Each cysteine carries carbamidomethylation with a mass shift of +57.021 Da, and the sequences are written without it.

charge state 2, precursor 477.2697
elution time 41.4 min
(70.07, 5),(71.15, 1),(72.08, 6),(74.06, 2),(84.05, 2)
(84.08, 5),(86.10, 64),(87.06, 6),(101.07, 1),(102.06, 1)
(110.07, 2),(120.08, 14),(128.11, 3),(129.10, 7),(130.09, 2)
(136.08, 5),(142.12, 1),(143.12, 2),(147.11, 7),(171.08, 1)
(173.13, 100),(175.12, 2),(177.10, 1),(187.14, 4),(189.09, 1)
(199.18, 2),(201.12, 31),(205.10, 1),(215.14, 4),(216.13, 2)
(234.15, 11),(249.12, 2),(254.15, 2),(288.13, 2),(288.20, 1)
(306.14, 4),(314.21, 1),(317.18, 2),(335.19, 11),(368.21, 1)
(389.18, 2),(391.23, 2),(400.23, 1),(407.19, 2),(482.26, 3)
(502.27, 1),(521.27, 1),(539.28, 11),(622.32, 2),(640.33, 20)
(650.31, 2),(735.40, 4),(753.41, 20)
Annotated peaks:
m/z 147.11: y1 +K
m/z 234.15: y2 +S
m/z 335.19: y3 +T
m/z 482.26: y4 +F
m/z 539.28: y5 +G
m/z 640.33: y6 +T
m/z 753.41: y7 +L
m/z 201.12: b2 +SL
m/z 314.21: b3 +L
m/z 129.10: y1-H2O
m/z 130.09: y1-NH3
m/z 216.13: y2-H2O
m/z 317.18: y3-H2O
m/z 521.27: y5-H2O
m/z 622.32: y6-H2O
m/z 735.40: y7-H2O
m/z 368.21: y7-H2O++
m/z 173.13: a2
m/z 171.08: internal TS-H2O
m/z 177.10: internal GF-CO
m/z 187.14: internal LT-CO
m/z 189.09: internal TS
m/z 205.10: internal GF
m/z 215.14: internal LT
m/z 249.12: internal FT
m/z 288.13: internal TGF-H2O
m/z 306.14: internal TGF
m/z 407.19: internal TGFT
m/z 74.06: immonium T
m/z 84.08: immonium K-NH3
m/z 86.10: immonium L/I
m/z 120.08: immonium F
What it could be:
1. SLLTGFTSK: high
Monoisotopic mass: 952.5229 Da
Precursor mass error: +2.0 ppm
Explained intensity: 87%
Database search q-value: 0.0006
Order taken from the database: S1-L2

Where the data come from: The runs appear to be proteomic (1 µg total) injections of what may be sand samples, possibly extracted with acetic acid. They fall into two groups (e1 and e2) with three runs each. The protease used was trypsin. The method of fragmentation was HCD.